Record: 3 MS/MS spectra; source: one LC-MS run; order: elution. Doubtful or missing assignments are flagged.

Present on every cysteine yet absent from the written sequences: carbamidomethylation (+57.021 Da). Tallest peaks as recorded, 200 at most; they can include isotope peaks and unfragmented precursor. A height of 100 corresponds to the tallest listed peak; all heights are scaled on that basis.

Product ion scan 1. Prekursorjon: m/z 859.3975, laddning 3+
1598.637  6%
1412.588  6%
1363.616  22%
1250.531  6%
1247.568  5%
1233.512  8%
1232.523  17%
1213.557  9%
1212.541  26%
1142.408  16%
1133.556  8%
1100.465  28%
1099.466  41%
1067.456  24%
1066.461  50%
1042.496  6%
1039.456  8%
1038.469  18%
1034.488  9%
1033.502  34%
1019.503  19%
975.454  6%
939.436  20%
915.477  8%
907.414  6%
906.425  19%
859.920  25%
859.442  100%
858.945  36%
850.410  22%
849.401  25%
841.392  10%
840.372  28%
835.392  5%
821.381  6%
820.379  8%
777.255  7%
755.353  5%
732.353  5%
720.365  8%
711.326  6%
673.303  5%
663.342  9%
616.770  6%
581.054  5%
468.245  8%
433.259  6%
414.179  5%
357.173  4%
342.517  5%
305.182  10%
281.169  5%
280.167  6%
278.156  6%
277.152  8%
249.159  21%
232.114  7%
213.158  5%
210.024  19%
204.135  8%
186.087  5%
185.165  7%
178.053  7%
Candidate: RLYTEGEGCPSLICVEQDYTGK with an M+1 precursor
Estimated probability: 99%
PTMs: only the fixed ones; Calculated mass: 2574.1730 Da; Share of listed intensity explained: 49%; Backbone bonds with an ion: 15 of 21
Peak annotations: y2+ (204.135) | int. LY-CO (249.159) | int. LY (277.152) | y3+ (305.182) | int. VEQ (357.173) | b3+ (433.259) | y4+ (468.245) | b11-H2O++ (616.770) | b5+ (663.342) | b12-H2O++ (673.303) | y6+ (711.326) | b6+ (720.365) | y13++ (755.353) | y14++ (835.392) | y7+ (840.372) | b7+ (849.401) | b7+ M+1 (850.410) | b8+ (906.425) | y8+ (939.436) | b9+ (1066.461) | b9+ M+1 (1067.456) | y9+ (1099.466) | y9+ M+1 (1100.465) | y10+ (1212.541) | b11-H2O+ (1232.523) | b11+ (1250.531) | b12+ (1363.616)

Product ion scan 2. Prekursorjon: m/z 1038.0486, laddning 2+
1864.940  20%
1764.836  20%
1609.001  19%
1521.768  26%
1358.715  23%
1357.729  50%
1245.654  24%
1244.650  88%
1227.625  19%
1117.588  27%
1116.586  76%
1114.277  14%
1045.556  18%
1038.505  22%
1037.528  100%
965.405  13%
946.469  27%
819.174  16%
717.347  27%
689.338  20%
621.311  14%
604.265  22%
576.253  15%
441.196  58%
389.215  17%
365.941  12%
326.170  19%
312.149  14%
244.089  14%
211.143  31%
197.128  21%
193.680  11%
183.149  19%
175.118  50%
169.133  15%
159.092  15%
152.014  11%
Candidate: IPVEDYIQAVETLVDVDR with an M+1 precursor
Estimated probability: 99%
PTMs: none; Calculated mass: 2073.0630 Da; Share of listed intensity explained: 60%; Backbone bonds with an ion: 9 of 17
Peak annotations: int. PV-CO (169.133) | y1+ (175.118) | a2+ (183.149) | int. PV (197.128) | b2+ (211.143) | int. PVE (326.170) | y3+ (389.215) | int. PVED (441.196) | b6+ (717.347) | y8+ (946.469) | y9+ (1045.556) | y10+ (1116.586) | y10+ M+1 (1117.588) | y11-NH3+ (1227.625) | y11+ (1244.650) | y11+ M+1 (1245.654) | y12+ (1357.729) | y15+ (1764.836)

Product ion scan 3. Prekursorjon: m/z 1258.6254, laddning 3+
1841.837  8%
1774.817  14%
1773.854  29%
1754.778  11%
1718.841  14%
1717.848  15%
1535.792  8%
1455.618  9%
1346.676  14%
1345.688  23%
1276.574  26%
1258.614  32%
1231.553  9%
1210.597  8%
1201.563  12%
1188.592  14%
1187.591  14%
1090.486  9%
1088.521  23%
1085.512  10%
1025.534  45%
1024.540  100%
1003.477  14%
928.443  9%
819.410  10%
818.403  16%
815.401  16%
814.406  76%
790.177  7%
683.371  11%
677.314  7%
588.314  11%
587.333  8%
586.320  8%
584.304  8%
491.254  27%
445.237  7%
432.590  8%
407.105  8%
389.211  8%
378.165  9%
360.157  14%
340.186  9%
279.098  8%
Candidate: ETFMLPEPFLVLATQN[Deamidated]PIEQEGTYPLPEAQVDR
Estimated probability: 30%
Competing matches: ETFMLPEPFLVLATQNPIEQEGTYPLPEAQVDR with an M+1 precursor (15%); ETFMLPEPFLVLATQ[Deamidated]NPIEQEGTYPLPEAQVDR (10%); ETFMLPEPFLVLATQNPIEQ[Deamidated]EGTYPLPEAQVDR (10%)
Peak annotations for the leading candidate: int. LPE (340.186) | b3-H2O+ (360.157) | b3+ (378.165) | y3+ (389.211) | int. PEPFL (584.304) | y5+ (588.314) | int. PEPFLV (683.371) | y7+ (814.406) | y9+ (1024.540) | y10+ (1187.591) | y10+ M+1 (1188.592) | y12+ (1345.688)

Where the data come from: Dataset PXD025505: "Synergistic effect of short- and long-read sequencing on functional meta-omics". Proteins co-extracted from frozen feces (Qiagen AllPrep, APP buffer precipitation); 1 µg run into one SDS gel band, in-gel reduction, alkylation and trypsin digestion; nanoLC-MS/MS with a 120 min gradient on a Q Exactive HF, data-dependent top-10. Experimental condition: organism: human gut metagenome; material: feces; clinical group: healthy; extract: protein fraction from sequential DNA/RNA/protein extraction, in-gel tryptic digest. Protease: trypsin. Spectra from Q Exactive HF.